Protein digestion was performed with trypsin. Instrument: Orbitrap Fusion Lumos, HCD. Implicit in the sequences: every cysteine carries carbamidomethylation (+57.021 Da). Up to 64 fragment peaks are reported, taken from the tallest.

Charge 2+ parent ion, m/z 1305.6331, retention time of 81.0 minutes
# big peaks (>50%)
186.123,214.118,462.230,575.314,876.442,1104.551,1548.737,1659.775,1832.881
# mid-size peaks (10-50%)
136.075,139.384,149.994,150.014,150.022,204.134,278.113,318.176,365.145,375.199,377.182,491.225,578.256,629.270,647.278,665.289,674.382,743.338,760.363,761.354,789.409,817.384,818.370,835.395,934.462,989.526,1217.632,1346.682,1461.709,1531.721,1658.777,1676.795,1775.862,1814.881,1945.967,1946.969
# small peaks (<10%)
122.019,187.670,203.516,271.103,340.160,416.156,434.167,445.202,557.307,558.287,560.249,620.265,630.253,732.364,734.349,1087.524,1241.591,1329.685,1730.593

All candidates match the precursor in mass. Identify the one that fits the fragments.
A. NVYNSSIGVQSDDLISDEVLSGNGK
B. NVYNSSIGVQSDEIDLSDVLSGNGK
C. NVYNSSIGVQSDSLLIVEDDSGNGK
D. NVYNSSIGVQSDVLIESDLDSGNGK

Answer: B

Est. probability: 99%
What each peak is: imm(Y) at 136.08, a2 at 186.12, y2 at 204.13, b2 at 214.12, YN internal at 278.11, y3 at 318.18, YNS internal at 365.15, y4 at 375.20, b3 at 377.18, y5-17 at 445.20, y5 at 462.23, b4 at 491.23, y6-18 at 557.31, y6-17 at 558.29, b5-18 at 560.25, y6 at 575.31, b5 at 578.26, b6-18 at 647.28, b6 at 665.29, y7 at 674.38, b7-18 at 760.36, y8 at 789.41, b8-18 at 817.38, b8-17 at 818.37, b8 at 835.40, y9 at 876.44, b9 at 934.46, y10 at 989.53, y11-17 at 1087.52, y11 at 1104.55, y12 at 1217.63, y13 at 1346.68, y14 at 1461.71, y15-17 at 1531.72, y15 at 1548.74, y16-18 at 1658.78, y16-17 at 1659.78, y16 at 1676.80, y17 at 1775.86, y18-18 at 1814.88, y18 at 1832.88, y19 at 1945.97, y19 isotope at 1946.97